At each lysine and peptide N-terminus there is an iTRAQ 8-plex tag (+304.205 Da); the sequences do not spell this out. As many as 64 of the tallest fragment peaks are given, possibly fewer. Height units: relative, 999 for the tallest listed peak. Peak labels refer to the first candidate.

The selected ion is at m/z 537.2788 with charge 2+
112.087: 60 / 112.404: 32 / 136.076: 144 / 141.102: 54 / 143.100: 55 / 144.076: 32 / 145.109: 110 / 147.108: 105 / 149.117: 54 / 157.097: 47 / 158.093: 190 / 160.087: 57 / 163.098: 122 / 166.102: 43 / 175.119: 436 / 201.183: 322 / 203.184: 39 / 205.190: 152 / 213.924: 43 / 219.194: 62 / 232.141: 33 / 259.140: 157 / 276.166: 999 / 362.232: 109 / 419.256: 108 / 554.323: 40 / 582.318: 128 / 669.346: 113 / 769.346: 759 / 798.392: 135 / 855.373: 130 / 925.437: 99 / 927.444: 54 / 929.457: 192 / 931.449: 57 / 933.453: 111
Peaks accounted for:
y1 175.119
y2 276.166
b1 362.232
b2 419.256
b3 582.318
b4 669.346
b5 798.392
y1-NH3 158.093
y2-NH3 259.140
a3 554.323
immonium R-NH3 112.087
immonium Y 136.076
Proposed peptide: GGYSETR, secure
Precursor error: -2.4 ppm; Backbone bonds with an ion: 6 of 6; Neutral mass: 1072.543 Da; Stretches of unproven order: none

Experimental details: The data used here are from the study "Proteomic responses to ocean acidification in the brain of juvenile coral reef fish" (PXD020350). The material is from Acanthochromis polyacanthus. The sample: material: whole brain; time: juvenile, 5 weeks old; extract: protein, tryptic peptides, SCX fractionated; mixed channels: control and elevated CO2 (short-term, long-term, inter-generational) for sensitive and tolerant parental phenotypes. Proteins were subjected to digestion with trypsin. Acquisition was done on Q Exactive HF.